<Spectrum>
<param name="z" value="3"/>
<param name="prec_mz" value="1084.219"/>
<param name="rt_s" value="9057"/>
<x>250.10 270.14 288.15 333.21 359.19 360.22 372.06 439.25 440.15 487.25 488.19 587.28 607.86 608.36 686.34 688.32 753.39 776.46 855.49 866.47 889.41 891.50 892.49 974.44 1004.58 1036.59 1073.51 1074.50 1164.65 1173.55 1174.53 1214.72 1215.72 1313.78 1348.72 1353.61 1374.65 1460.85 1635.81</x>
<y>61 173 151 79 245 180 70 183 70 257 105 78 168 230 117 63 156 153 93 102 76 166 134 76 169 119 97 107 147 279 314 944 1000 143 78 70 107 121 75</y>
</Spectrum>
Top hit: SSLAQPQMMVVSDVADMFVPLLDGFLVNVK
Chance of being right: 0.90
Share of listed intensity explained: 69%; Bond coverage: 13 of 29; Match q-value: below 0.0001; Order taken from the database: S1-L3, P6-M9, V11-D13, V14-M17, P20-L21, G24-V27, N28-K30
Interpreted peaks: 360.22 -> y3 | 776.46 -> y7 | 891.50 -> y8 | 1004.58 -> y9 | 1214.72 -> y11 | 607.86 -> y11^2+ | 1313.78 -> y12 | 1460.85 -> y13 | 288.15 -> b3 | 359.19 -> b4 | 487.25 -> b5 | 974.44 -> b9 | 1073.51 -> b10 | 1374.65 -> b13 | 270.14 -> b3-H2O | 439.25 -> internal PLLD | 686.34 -> internal PQMMVV | 608.36 -> y11^2+ isotope | 1074.50 -> b10 isotope | 1215.72 -> y11 isotope

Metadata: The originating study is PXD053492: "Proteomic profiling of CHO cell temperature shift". The sample was sourced from Cricetulus griseus. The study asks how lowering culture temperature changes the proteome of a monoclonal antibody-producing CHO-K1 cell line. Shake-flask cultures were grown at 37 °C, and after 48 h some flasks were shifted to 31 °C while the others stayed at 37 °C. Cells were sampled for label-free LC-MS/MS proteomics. Experimental condition: strain: CHO-K1 (monoclonal antibody producing); material: cells; medium: SFM-II; treatment: 37 °C (no shift). Enzymatic digestion was performed using trypsin. Fragment spectra were generated by HCD and measured on Orbitrap Eclipse.